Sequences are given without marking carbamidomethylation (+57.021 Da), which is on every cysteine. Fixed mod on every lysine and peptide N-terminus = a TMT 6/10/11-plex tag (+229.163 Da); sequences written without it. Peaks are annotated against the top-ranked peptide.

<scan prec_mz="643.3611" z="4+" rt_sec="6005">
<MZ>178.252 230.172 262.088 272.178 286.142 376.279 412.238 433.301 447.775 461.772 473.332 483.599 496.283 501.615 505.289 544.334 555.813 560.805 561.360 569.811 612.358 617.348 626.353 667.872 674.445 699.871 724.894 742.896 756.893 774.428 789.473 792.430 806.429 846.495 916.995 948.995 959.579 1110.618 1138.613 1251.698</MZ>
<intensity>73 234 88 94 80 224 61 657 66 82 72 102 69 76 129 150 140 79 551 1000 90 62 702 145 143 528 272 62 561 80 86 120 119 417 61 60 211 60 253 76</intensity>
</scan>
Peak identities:
376.279,y1 +K
433.301,y2 +G
561.360,y3 +Q
674.445,y4 +I
789.473,y5 +D
846.495,y6 +G
959.579,y7 +I
412.238,b5^2
461.772,b6^2 +V
505.289,b7^2 +S
1138.613,b8 +E
569.811,b8^2
1251.698,b9 +I
626.353,b9^2
699.871,b10^2 +M[+15.9949]
756.893,b11^2 +N
806.429,b12^2 +V
948.995,b15^2 +IGD
544.334,y3-NH3
496.283,b7-H2O^2
560.805,b8-H2O^2
617.348,b9-H2O^2
1110.618,a8
262.088,internal M[+15.9949]N
286.142,internal IGD
230.172,cleaved tag
Peptide candidates:
1. RPEPNVSEIM[+15.9949]NVIGDIQGK, probability 99%
Formula: C105[13C]8H190N28[15N]2O35S; Theoretical neutral mass: 2569.3940 Da; Intensity explained: 82%; Cleavages seen: 14 of 18; Taxon: Desulfitobacterium hafniense; Order not shown by the fragments: R1-N5

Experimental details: Source organism: Desulfitobacterium hafniense DCB-2. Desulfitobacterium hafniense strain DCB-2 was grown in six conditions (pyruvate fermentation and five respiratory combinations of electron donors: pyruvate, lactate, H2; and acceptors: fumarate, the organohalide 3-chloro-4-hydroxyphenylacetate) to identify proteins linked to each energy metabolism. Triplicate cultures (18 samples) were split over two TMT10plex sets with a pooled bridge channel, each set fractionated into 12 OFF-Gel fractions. Sample conditions: strain: DCB-2; material: cells; extract: OFF-Gel peptide fraction; fraction: 02. The protein sample was treated with trypsin for digestion. MS/MS on Orbitrap Fusion Lumos, fragmentation by HCD.